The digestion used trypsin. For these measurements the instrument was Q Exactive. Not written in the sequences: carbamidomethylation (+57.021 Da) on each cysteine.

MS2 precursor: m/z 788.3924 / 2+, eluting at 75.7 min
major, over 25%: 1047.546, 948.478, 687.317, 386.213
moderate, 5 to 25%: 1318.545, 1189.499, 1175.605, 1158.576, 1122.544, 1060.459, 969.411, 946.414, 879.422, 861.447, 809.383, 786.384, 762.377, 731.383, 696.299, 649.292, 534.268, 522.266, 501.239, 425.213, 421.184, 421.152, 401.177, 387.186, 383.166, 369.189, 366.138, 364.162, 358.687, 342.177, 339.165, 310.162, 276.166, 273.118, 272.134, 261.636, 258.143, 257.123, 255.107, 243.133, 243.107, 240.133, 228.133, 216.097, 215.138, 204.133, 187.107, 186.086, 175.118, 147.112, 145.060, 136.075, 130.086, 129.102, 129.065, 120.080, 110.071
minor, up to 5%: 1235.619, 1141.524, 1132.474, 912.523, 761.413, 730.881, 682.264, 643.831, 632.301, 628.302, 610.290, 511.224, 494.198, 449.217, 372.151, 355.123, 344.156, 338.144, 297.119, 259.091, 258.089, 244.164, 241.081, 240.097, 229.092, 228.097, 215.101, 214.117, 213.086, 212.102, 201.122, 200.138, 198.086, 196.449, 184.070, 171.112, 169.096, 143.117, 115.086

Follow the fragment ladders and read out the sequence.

The precursor is at m/z 788.3924, its charge is 2+, and its neutral mass is 1574.770 Da.

y-ion series, C-terminus onward, starting at 19.018 (water plus a proton):
y1 147.112: +128.094 = K
y2 204.133: +57.021 = G
y3 364.162: +160.029 = C(+57.02)
y4 421.184: +57.022 = G
y5 534.268: +113.084 = L/I
y6 649.292: +115.024 = D
y7 762.377: +113.085 = L/I
y8 861.447: +99.070 = V
y9 948.478: +87.031 = S
y10 1047.546: +99.068 = V
y11 1175.605: +128.059 = Q
End of the y ladder to MH+: 400.17 = a gap that this step does not resolve

b series, read from the N-terminus, beginning at a proton (1.007):
b 129.065: +128.058 = a gap consistent with Q, or A + G
b 186.086: +57.021 = G
b 273.118: +87.032 = S
b 401.177: +128.059 = Q
b 628.302: +227.125 = a gap consistent with A + R, or L/I + N, or Q + V

These singly charged ions give only part of the sequence: {128.058}GSQQVSVLDLGCGK. I and L are not distinguished.

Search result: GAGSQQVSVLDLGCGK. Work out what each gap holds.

Gap 128.058 -> GA (128.059)
Total: 1574.772 Da calculated, 1574.770 Da from the precursor.

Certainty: very high, 99%
Explained peaks: 129.065 = b2 | 129.102 = y1-H2O | 130.086 = y1-NH3 | 147.112 = y1 | 186.086 = b3 | 187.107 = y2-NH3 | 198.086 = internal-AGS-H2O | 204.133 = y2 | 216.097 = internal-AGS | 255.107 = b4-H2O | 273.118 = b4 | 344.156 = internal-SQQ | 364.162 = y3 | 383.166 = b5-H2O | 401.177 = b5 | 421.184 = y4 | 511.224 = b6-H2O | 534.268 = y5 | 610.290 = b7-H2O | 628.302 = b7 | 649.292 = y6 | 762.377 = y7 | 861.447 = y8 | 948.478 = y9 | 1047.546 = y10 | 1158.576 = y11-NH3 | 1175.605 = y11